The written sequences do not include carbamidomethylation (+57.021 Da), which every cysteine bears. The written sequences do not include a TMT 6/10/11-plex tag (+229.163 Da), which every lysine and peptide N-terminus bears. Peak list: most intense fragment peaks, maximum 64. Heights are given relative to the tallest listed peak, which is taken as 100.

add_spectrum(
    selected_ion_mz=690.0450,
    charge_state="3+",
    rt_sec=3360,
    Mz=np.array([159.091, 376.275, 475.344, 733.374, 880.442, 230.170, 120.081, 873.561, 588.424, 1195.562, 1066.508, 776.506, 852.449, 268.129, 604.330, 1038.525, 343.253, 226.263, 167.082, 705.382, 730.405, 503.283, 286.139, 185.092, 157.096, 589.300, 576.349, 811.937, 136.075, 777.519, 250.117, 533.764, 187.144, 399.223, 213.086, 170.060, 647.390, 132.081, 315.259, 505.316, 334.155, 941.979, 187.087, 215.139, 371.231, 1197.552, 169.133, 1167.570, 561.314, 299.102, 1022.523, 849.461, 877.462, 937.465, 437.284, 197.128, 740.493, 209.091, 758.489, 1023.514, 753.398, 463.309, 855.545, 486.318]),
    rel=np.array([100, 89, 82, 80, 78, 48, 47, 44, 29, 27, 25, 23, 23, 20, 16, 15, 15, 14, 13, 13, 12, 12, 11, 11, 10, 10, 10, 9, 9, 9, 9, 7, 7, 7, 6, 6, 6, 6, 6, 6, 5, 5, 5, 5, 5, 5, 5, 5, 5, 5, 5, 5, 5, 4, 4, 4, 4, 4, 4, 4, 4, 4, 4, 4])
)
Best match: LCTEFWEPSTLVK (99%)
Modified residues: only the fixed ones; Elemental formula: C90[13C]8H152N18[15N]2O26S; Calculated monoisotopic mass: 2067.1116 Da; Precursor mass error: +0.7 ppm; Cleavages seen: 10 of 12; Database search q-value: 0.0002; Protein's organism: Homo sapiens
Annotation: {"y1": 376.275, "y2": 475.344, "y3": 588.424, "y5": 776.506, "y6": 873.561, "y6(2+)": 437.284, "b1": 343.253, "b2": 503.283, "b3": 604.330, "b4": 733.374, "b5": 880.442, "b7": 1195.562, "y5-H2O": 758.489, "y6-H2O": 855.545, "a1": 315.259, "a4": 705.382, "a5": 852.449, "a7": 1167.570, "int(PS-CO)": 157.096, "int(PS-H2O)": 167.082, "int(PS)": 185.092, "int(TL-CO)": 187.144, "int(TL-H2O)": 197.128, "int(TL)": 215.139, "int(PST-H2O)": 268.129, "int(PST)": 286.139, "int(FW)": 334.155, "int(PSTL)": 399.223, "Imm-F": 120.081, "Imm-W": 159.091, "whole tag": 230.170}

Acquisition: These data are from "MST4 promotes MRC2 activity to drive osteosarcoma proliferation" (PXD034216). Derived from Homo sapiens. The digestion used trypsin. Instrument = Orbitrap Fusion; fragmentation = HCD.